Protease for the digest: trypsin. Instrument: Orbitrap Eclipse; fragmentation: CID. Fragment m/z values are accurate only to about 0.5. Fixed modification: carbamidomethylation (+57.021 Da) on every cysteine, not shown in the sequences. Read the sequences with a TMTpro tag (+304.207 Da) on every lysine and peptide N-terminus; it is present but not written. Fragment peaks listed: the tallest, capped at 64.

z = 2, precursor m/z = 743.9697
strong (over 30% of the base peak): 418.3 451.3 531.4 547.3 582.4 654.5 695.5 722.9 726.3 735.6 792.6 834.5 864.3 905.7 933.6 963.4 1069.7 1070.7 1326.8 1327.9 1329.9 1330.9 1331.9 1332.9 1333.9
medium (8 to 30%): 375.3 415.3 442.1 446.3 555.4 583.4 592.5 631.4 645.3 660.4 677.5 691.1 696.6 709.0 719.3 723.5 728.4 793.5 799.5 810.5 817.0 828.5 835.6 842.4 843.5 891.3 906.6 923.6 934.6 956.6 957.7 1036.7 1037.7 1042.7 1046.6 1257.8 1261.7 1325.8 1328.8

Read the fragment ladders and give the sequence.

A precursor at m/z 743.9697 with charge 2+ means a neutral mass of 1485.925 Da.

y series, C-terminal end first, starting from the mass of water plus a proton (19.018):
y1 451.3: +432.3 = K(+304.21)
y2 582.4: +131.1 = M
y3 695.5: +113.1 = L/I
y4 842.4: +146.9 = F
y5 956.6: +114.2 = N
y6 1069.7: +113.1 = L/I
Intact peptide (MH+) less the final y ion: 417.2 = L/I with the terminal +304.21

b ladder, starting at 1.007 for a proton, read from the N-terminus:
b1 418.3: +417.3 = L/I with the terminal +304.21
b2 531.4: +113.1 = L/I
b3 645.3: +113.9 = N
b4 792.6: +147.3 = F
b5 905.7: +113.1 = L/I
b6 1036.7: +131.0 = M
Whole peptide (MH+, less water) minus the last b ion: 432.2 = K(+304.21)

So the match is LLNFLMK, and its mass works out to 1485.924 Da. The mass differences alone cannot distinguish L from I.

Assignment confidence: firm
Labelled peaks: 418.3 -> b1, 451.3 -> y1, 531.4 -> b2, 582.4 -> y2, 583.4 -> y2 13C, 645.3 -> b3, 677.5 -> y3-H2O, 695.5 -> y3, 696.6 -> y3 13C, 792.6 -> b4, 793.5 -> b4 13C, 842.4 -> y4, 843.5 -> y4 13C, 905.7 -> b5, 956.6 -> y5, 957.7 -> y5 13C, 1036.7 -> b6, 1069.7 -> y6, 1070.7 -> y6 13C